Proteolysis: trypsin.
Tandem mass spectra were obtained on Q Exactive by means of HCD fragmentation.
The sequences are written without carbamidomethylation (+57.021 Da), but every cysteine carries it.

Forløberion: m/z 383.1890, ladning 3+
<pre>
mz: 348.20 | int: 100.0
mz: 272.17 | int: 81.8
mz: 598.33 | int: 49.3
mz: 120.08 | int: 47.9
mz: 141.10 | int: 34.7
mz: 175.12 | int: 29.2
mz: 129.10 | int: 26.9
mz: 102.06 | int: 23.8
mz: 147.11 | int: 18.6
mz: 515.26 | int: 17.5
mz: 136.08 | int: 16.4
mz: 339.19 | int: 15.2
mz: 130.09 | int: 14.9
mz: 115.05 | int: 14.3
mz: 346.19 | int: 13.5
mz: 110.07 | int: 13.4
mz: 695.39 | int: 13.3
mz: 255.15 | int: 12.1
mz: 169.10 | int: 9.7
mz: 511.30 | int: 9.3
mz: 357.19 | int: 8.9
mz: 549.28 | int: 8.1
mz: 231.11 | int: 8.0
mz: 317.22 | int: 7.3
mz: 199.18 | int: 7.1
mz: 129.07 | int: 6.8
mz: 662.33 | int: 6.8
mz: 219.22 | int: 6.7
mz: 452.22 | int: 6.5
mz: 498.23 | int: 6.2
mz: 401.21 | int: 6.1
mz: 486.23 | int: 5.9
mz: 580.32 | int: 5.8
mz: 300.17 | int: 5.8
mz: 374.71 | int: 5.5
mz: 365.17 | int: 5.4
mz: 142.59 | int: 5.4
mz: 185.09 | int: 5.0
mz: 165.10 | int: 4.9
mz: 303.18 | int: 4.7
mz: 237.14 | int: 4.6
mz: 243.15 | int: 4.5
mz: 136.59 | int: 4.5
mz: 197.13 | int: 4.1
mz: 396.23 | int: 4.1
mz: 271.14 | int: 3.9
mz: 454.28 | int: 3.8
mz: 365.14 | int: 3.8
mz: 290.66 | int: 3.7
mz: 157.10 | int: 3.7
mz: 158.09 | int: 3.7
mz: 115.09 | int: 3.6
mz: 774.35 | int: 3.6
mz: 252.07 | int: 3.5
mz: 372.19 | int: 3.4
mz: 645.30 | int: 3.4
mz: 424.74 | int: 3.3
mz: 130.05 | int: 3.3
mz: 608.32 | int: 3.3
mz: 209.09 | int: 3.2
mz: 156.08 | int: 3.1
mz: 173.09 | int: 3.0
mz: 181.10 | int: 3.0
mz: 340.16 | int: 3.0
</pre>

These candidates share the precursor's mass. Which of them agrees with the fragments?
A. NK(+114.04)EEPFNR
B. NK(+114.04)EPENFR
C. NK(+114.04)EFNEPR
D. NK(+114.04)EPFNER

C
b and y ions matched to peaks: 4 for A, 4 for B, 8 for C and 4 for D.

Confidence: 99%
Interpreted peaks:
immonium E	102.06
immonium F	120.08
y2++	136.59
y1-NH3	158.09
y1	175.12
y2-NH3	255.15
y2	272.17
b2-NH3	340.16
b2	357.19
b5-H2O++	365.17
y3	401.21
b3	486.23
y4-NH3	498.23
y4	515.26
y5-NH3	645.30
y5	662.33
y6-NH3	774.35